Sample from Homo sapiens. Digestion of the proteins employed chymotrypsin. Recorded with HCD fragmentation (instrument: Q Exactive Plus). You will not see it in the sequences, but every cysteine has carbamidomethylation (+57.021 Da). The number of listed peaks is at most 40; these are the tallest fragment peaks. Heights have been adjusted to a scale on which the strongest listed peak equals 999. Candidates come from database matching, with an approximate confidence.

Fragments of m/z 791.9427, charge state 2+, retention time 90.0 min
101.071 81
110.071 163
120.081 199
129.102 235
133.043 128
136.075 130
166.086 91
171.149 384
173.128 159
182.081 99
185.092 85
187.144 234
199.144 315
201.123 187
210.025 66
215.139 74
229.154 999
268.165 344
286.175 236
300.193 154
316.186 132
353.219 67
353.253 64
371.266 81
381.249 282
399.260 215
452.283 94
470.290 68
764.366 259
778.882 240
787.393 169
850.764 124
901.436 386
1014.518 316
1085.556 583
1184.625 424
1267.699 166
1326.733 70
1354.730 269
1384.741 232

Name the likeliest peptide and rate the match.
VVSIVALNGREESPL
Estimated probability: 0.99

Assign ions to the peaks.
229.154 y2
316.186 y3
787.393 y7
901.436 y8
1014.518 y9
1085.556 y10
1184.625 y11
1384.741 y13
199.144 b2
286.175 b3
399.260 b4
1267.699 b12
1354.730 b13
268.165 b3-18
381.249 b4-18
171.149 a2
371.266 a4
1326.733 a13
173.128 internal SI-28
185.092 internal SP
201.123 internal SI
300.193 internal VSI

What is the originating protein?
Fibronectin (FN1, P02751), residues 1516 to 1530.